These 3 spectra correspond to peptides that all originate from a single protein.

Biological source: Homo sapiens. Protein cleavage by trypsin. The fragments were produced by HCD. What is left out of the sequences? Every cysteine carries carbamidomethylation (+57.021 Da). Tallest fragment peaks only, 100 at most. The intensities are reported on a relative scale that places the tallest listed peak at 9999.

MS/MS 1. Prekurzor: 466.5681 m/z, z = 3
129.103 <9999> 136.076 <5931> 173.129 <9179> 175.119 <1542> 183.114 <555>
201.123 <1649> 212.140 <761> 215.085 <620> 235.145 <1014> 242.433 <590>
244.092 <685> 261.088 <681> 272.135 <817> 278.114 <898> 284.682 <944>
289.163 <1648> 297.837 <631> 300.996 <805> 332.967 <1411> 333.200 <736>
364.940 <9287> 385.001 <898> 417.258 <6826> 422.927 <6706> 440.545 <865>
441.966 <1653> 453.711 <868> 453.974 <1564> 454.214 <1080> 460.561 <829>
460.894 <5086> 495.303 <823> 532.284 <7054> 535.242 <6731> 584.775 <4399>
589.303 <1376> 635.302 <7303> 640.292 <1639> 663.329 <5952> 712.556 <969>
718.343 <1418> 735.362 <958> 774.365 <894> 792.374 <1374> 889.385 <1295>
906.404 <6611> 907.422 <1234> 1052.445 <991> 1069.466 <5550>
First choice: KTVYNEMDKNR
Reliability: confident
Ion assignments: 175.119 is y1+; 289.163 is y2+; 417.258 is y3+; 532.284 is y4+; 663.329 is y5+; 792.374 is y6+; 906.404 is y7+; 453.711 is y7++; 1069.466 is y8+; 535.242 is y8++; 584.775 is y9++; 635.302 is y10++; 735.362 is b6+; 272.135 is y2-NH3+; 774.365 is y6-H2O+; 889.385 is y7-NH3+; 1052.445 is y8-NH3+; 212.140 is b2-H2O+; 589.303 is b5-NH3+; 718.343 is b6-NH3+; 460.561 is parent-H2O+++; 460.894 is parent-NH3+++; 173.129 is int TV-CO; 183.114 is int TV-H2O; 201.123 is int TV; 244.092 is int NE; 278.114 is int YN; 136.076 is imm. Y

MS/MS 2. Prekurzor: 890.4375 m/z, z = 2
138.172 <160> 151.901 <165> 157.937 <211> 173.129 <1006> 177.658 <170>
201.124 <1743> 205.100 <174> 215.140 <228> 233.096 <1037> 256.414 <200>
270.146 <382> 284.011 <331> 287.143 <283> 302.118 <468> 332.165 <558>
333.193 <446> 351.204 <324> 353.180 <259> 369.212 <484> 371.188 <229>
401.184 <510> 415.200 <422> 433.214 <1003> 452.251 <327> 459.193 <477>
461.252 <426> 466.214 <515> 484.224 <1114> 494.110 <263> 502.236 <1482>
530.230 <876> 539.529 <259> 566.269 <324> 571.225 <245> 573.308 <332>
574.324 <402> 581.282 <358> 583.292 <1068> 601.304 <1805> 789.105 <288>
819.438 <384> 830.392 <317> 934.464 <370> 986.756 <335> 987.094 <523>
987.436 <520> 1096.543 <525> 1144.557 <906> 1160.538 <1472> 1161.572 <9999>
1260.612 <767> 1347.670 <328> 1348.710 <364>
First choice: SLMTSVPMNGTSIQWK
Reliability: probable
Ion assignments: 333.193 is y2+; 461.252 is y3+; 819.438 is y7+; 1161.572 is y10+; 1347.670 is y12+; 201.124 is b2+; 332.165 is b3+; 433.214 is b4+; 1144.557 is y10-NH3+; 415.200 is b4-H2O+; 502.236 is b5-H2O+; 601.304 is b6-H2O+; 173.129 is a2+; 205.100 is int MT-CO; 233.096 is int MT

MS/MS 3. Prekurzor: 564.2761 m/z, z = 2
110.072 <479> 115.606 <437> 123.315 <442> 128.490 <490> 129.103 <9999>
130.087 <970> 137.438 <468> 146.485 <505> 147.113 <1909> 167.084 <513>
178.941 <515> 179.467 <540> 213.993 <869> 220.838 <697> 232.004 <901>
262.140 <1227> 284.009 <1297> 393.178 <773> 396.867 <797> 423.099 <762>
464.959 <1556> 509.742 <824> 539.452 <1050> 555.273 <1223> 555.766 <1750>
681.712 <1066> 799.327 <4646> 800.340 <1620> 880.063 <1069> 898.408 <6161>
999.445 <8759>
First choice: KTVYNEMDK
Reliability: confident
Ion assignments: 147.113 is y1+; 262.140 is y2+; 393.178 is y3+; 799.327 is y6+; 898.408 is y7+; 999.445 is y8+; 129.103 is y1-H2O+; 130.087 is y1-NH3+; 555.273 is parent-H2O++; 555.766 is parent-NH3++

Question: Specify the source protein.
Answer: Endothelin-1 receptor (EDNRA, P25101).

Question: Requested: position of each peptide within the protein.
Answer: KTVYNEMDK (330-338), KTVYNEMDKNR (330-340), SLMTSVPMNGTSIQWK (393-408).

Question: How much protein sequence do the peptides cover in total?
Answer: Together they cover 27 out of 427 residues (6%).